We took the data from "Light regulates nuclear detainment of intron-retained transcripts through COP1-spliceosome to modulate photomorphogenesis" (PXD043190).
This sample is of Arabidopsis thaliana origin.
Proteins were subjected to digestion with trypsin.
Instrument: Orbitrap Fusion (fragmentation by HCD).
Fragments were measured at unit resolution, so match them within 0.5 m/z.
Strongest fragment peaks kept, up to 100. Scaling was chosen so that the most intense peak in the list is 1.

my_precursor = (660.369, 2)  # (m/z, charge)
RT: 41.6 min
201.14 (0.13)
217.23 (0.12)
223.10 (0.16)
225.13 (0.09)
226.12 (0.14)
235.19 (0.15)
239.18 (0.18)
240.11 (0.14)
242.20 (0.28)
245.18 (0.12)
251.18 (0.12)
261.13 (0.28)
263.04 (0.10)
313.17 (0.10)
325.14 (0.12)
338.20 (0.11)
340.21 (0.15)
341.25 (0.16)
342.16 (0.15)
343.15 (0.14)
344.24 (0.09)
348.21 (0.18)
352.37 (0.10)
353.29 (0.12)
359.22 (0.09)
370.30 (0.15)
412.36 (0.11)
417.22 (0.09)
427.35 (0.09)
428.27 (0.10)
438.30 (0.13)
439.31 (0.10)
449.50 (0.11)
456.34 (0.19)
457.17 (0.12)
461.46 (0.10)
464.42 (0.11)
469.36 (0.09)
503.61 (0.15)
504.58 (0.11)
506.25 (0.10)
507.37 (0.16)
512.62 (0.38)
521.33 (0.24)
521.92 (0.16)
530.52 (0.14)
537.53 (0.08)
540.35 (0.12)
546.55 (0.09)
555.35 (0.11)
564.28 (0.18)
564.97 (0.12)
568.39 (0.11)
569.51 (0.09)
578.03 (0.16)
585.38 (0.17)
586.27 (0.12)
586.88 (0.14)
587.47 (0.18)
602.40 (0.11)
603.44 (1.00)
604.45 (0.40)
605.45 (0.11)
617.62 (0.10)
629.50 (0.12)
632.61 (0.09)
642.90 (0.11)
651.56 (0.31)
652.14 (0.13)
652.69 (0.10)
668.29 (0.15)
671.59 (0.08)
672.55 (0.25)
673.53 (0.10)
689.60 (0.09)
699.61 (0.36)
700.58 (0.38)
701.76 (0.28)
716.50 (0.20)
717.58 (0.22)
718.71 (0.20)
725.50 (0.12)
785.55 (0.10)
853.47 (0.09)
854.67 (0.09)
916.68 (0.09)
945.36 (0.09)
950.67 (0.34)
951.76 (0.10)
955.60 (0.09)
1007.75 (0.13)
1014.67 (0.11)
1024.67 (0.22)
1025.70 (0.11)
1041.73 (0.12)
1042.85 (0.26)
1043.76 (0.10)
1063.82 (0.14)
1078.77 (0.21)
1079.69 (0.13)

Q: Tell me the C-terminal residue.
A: E, that is, glutamate.

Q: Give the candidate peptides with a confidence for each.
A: QKLPHLPGTSIE
Confidence: 0.99

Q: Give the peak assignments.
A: 239.18 = b2-H2O, 348.21 = y3, 352.37 = b3-H2O, 353.29 = b3-NH3, 370.30 = b3, 506.25 = y5, 585.38 = y6-H2O, 587.47 = b5-NH3, 603.44 = y6, 651.56 = precursor-H2O++, 699.61 = b6-H2O, 700.58 = b6-NH3, 716.50 = y7, 717.58 = b6, 853.47 = y8, 950.67 = y9, 951.76 = y9 13C, 955.60 = b9-NH3, 1041.73 = b10-H2O

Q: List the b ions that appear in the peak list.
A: b3 and b6.